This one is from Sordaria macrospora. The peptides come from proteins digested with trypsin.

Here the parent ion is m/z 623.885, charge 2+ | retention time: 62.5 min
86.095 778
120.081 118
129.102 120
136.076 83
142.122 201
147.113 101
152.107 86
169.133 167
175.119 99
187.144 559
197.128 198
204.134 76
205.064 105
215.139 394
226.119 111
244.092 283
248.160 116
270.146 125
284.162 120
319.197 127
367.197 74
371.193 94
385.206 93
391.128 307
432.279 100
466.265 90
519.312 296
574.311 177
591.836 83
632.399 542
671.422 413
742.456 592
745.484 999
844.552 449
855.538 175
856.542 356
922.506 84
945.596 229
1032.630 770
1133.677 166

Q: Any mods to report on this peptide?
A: Negative.

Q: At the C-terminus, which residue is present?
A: K, lysine.

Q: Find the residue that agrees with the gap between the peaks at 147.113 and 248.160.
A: For a gap of 101.047, the match is threonine (T), with residue mass 101.048.

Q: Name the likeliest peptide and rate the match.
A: LTSTVILSLATK
Probability correct: 99%

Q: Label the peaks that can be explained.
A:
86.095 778 immonium L/I
120.081 118 unassigned
129.102 120 y1-H2O
136.076 83 unassigned
142.122 201 unassigned
147.113 101 y1
152.107 86 unassigned
169.133 167 unassigned
175.119 99 unassigned
187.144 559 a2
197.128 198 b2-H2O
204.134 76 unassigned
205.064 105 unassigned
215.139 394 b2
226.119 111 unassigned
244.092 283 unassigned
248.160 116 y2
270.146 125 unassigned
284.162 120 b3-H2O
319.197 127 y3
367.197 74 unassigned
371.193 94 unassigned
385.206 93 b4-H2O
391.128 307 unassigned
432.279 100 y4
466.265 90 unassigned
519.312 296 y5
574.311 177 unassigned
591.836 83 unassigned
632.399 542 y6
671.422 413 unassigned
742.456 592 unassigned
745.484 999 y7
844.552 449 y8
855.538 175 unassigned
856.542 356 unassigned
922.506 84 unassigned
945.596 229 y9
1032.630 770 y10
1133.677 166 y11
Probably mixed in: DAGM(ox)IAGLNVLR/2 at m/z 623.33, with y1 175.12, b3 244.09, b4 391.13, y6 671.42, y7 742.46, y8 855.54